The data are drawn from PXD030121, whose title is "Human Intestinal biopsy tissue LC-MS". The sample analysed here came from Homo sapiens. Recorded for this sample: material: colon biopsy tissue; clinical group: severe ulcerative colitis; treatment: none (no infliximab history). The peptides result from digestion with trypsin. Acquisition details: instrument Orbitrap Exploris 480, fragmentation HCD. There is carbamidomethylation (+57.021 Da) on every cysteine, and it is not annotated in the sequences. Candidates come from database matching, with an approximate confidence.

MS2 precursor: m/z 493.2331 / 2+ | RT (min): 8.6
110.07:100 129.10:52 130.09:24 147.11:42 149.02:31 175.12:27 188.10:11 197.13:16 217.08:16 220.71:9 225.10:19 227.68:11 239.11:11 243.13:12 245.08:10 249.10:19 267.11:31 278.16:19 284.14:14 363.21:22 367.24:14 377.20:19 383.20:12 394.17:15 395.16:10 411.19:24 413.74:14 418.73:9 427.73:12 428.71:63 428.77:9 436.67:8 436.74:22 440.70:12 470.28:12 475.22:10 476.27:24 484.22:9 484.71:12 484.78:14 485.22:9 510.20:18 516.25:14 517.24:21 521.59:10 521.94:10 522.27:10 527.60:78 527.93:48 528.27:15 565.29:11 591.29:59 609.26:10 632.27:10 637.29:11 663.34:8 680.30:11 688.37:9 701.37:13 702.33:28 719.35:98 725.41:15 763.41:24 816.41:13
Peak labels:
immonium H: 110.07
y1: 175.12
a2: 239.11
b2-H2O: 249.10
b2: 267.11
y3: 377.20
b3: 395.16
y7(2+): 428.71
y4: 476.27
p-H2O(2+): 484.22
b4: 510.20
y5: 591.29
b5: 609.26
b6: 680.30
y6-NH3: 702.33
y6: 719.35
Best candidate: (ac)-SHQDVAMR - almost certain, 99%
PTMs: acetylation on the N-terminus
Formula: C39H64N14O14S
Calculated mass: 984.4447 Da
Precursor mass error: +7.0 ppm
Intensity explained: 39%
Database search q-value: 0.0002
Species: Homo sapiens
Neutral mass: 984.452 Da
Order not shown by the fragments: none